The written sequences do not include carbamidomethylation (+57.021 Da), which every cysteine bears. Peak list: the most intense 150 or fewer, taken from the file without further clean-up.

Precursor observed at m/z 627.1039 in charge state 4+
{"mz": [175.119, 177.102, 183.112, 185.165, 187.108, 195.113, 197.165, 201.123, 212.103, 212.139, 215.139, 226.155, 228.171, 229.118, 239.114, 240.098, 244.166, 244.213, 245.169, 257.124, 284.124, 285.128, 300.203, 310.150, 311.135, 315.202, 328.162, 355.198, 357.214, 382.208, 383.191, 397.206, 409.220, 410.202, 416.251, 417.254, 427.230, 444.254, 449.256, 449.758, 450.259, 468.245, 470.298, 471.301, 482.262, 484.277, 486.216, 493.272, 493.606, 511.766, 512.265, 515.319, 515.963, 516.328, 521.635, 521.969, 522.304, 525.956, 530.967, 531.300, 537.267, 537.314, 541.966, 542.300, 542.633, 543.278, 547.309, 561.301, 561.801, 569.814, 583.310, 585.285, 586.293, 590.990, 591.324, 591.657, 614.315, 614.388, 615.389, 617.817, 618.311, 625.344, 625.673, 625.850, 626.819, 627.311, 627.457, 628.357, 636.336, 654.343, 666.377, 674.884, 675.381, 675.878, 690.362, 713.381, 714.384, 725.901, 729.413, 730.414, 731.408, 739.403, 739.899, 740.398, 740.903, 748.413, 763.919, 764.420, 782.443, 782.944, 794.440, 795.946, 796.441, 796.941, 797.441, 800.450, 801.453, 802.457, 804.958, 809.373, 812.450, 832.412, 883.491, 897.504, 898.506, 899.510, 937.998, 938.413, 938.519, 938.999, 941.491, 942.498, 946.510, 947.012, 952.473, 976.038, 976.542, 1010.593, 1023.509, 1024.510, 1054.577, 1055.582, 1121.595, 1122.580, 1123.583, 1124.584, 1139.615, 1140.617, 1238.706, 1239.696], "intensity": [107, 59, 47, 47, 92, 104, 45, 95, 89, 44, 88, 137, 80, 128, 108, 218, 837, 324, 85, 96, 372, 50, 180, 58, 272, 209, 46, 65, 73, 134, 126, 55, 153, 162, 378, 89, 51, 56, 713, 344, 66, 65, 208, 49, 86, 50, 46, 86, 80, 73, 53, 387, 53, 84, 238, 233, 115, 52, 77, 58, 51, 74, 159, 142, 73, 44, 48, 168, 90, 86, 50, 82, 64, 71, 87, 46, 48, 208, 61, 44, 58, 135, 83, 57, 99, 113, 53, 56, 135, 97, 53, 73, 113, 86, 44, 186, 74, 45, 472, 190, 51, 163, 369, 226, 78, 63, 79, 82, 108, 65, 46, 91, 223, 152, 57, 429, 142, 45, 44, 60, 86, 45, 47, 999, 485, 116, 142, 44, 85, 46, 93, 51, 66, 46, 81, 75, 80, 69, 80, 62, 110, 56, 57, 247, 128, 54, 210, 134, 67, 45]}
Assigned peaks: 244.166 -> y(2) +PK, 315.202 -> y(3) +A, 416.251 -> y(4) +T, 515.319 -> y(5) +V, 614.388 -> y(6) +V, 729.413 -> y(7) +D, 800.450 -> y(8) +A, 897.504 -> y(9) +P, 449.256 -> y(9)(2+), 1010.593 -> y(10) +I, 1238.706 -> y(12) +VE, 976.038 -> y(19)(2+), 257.124 -> b(2) +QQ, 328.162 -> b(3) +A, 427.230 -> b(4) +V, 739.403 -> b(7) +KPS, 1139.615 -> b(11), 748.413 -> b(14)(2+) +KVE, 804.958 -> b(15)(2+) +I, 946.510 -> b(18)(2+) +PAD, 226.155 -> y(2)-18, 782.443 -> y(8)-18, 239.114 -> b(2)-18, 240.098 -> b(2)-17, 310.150 -> b(3)-18, 311.135 -> b(3)-17, 409.220 -> b(4)-18, 410.202 -> b(4)-17, 537.314 -> b(5)-18, 952.473 -> b(9)-17, 1023.509 -> b(10)-17, 511.766 -> b(10)-18(2+), 1121.595 -> b(11)-18, 1122.580 -> b(11)-17, 561.301 -> b(11)-18(2+), 625.344 -> b(12)-18(2+), 674.884 -> b(13)-18(2+), 675.381 -> b(13)-17(2+), 739.899 -> b(14)-17(2+), 795.946 -> b(15)-18(2+), 796.441 -> b(15)-17(2+), 937.998 -> b(18)-17(2+), 183.112 -> int(VT-18), 201.123 -> int(VT), 228.171 -> int(VK), 229.118 -> int(VE), 284.124 -> int(PAD), 357.214 -> int(KVE), 383.191 -> int(PADV), 397.206 -> int(IPAD), 470.298 -> int(KVEI), 482.262 -> int(PADVV), 486.216 -> int(PSTEA), 583.310 -> int(PADVVT), 585.285 -> int(PSTEAV), 245.169 -> y(2) 13C, 285.128 -> int(PAD) 13C, 417.254 -> y(4) 13C, 449.758 -> y(9)(2+) 13C, 450.259 -> y(9)(2+) 13C2, 471.301 -> int(KVEI) 13C, 512.265 -> b(10)-18(2+) 13C, 561.801 -> b(11)-18(2+) 13C, 586.293 -> int(PSTEAV) 13C, 615.389 -> y(6) 13C, 625.850 -> b(12)-18(2+) 13C, 675.878 -> b(13)-17(2+) 13C, 730.414 -> y(7) 13C, 740.398 -> b(14)-17(2+) 13C, 740.903 -> b(14)-17(2+) 13C2, 796.941 -> b(15)-17(2+) 13C, 797.441 -> b(15)-17(2+) 13C2, 801.453 -> y(8) 13C, 802.457 -> y(8) 13C2, 898.506 -> y(9) 13C, 899.510 -> y(9) 13C2, 947.012 -> b(18)(2+) 13C, 976.542 -> y(19)(2+) 13C, 1024.510 -> b(10)-17 13C, 1123.583 -> b(11)-17 13C, 1124.584 -> b(11)-17 13C2, 1140.617 -> b(11) 13C
Assignment: QQAVKPSTEAVKVEIPADVVTAPK (0.99)
PTMs: none
Monoisotopic mass: 2504.3850 Da
Precursor error: +0.6 ppm
Matched intensity: 70%
Bond coverage: 16 of 23
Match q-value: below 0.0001
Order not fixed by the main ion series: P6-S7, T8-V11, V13-E14, P23-K24

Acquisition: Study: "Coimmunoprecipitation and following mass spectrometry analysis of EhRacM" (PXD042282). Organism of origin: Entamoeba histolytica HM-1:IMSS. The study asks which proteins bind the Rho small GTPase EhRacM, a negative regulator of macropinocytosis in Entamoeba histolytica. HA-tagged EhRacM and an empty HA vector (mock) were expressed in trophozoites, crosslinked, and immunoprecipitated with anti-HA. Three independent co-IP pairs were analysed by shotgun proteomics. Sample conditions: strain: HM-1:IMSS; material: trophozoites; genotype: empty vector (pEhEx-HA mock); treatment: DSP crosslinking; medium: BIS medium; extract: anti-HA co-immunoprecipitation eluate. Digestion enzyme: trypsin. Mass spectrometer used: Orbitrap Fusion Lumos.